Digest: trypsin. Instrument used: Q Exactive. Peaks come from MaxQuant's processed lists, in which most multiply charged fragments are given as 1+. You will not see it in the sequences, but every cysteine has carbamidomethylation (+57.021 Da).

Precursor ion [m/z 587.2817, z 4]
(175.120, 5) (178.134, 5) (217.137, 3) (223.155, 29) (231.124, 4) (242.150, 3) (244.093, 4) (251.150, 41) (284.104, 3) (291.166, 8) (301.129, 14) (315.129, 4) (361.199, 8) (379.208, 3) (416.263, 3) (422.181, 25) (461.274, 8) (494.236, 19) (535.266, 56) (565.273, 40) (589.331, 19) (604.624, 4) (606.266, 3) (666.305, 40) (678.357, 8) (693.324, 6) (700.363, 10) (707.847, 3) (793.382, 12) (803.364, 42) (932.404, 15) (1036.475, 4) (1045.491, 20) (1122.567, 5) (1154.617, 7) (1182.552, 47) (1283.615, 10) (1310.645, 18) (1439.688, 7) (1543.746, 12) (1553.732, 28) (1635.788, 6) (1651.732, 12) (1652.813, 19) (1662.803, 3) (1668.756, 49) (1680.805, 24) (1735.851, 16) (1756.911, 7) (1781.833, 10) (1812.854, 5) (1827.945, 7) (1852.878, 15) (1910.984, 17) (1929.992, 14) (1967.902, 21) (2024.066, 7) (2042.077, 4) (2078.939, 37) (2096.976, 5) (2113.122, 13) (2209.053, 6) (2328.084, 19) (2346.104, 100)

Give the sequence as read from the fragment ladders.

A precursor at m/z 587.2817 with charge 4+ means a neutral mass of 2345.098 Da.

y series | from C-terminus | start H2O + H+ (19.018):
y1 175.120: +156.102 = R
y3 422.181: +247.061 = possibly C(+57.02) + S
y4 535.266: +113.085 = L/I
y5 666.305: +131.039 = M
y6 803.364: +137.059 = H
y7 932.404: +129.040 = E
y8 1045.491: +113.087 = L/I
y9 1182.552: +137.061 = H
y10 1310.645: +128.093 = K
y11 1439.688: +129.043 = E
y12 1553.732: +114.044 = N
y13 1668.756: +115.024 = D
y14 1781.833: +113.077 = L/I
y15 1852.878: +71.045 = A
y16 1967.902: +115.024 = D
y18 2209.053: +241.151 = possibly L/I + Q
From the last y ion up to MH+: 137.05 = H

With a proton (1.007) as the starting point, the b ladder from the N-terminus reads:
b2 251.150: +250.143 = possibly H + L/I
b3 379.208: +128.058 = Q
b4 494.236: +115.028 = D
b5 565.273: +71.037 = A
b6 678.357: +113.084 = L/I
b7 793.382: +115.025 = D
b9 1036.475: +243.093 = possibly D + Q, or E + N, or G + W
b? 1543.746: +507.271 = unidentified residues
b? 1680.805: +137.059 = H

Across the two ladders, b 251.150 to the complement of y 2209.053: 113.09 = L/I

Partial sequence: HLQDALDNEKHLEHML<gap 247.061>R. Any L could be I.

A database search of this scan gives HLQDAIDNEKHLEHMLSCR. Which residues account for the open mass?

SC(+57.02) accounts for the 247.061 gap (calc. 247.063).
Peptide mass: 2345.100 Da (calculated).

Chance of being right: 0.99
Fragment ions:
175.12: y(1)
223.16: a(2)
242.15: internal-LQ
244.09: internal-QD
251.15: b(2)
315.13: internal-QDA
361.20: b(3)-H2O
379.21: b(3)
422.18: y(3)
494.24: b(4)
535.27: y(4)
565.27: b(5)
604.62: b(15)^3
666.31: y(5)
678.36: b(6)
793.38: b(7)
803.36: y(6)
932.40: y(7)
1036.48: b(9)
1045.49: y(8)
1182.55: y(9)
1283.62: b(11)-H2O
1310.65: y(10)
1439.69: y(11)
1543.75: b(13)
1553.73: y(12)
1651.73: y(13)-NH3
1652.81: a(14)
1662.80: b(14)-H2O
1668.76: y(13)
1680.81: b(14)
1781.83: y(14)
1852.88: y(15)
1967.90: y(16)
2078.94: y(17)-NH3
2209.05: y(18)
2346.10: precursor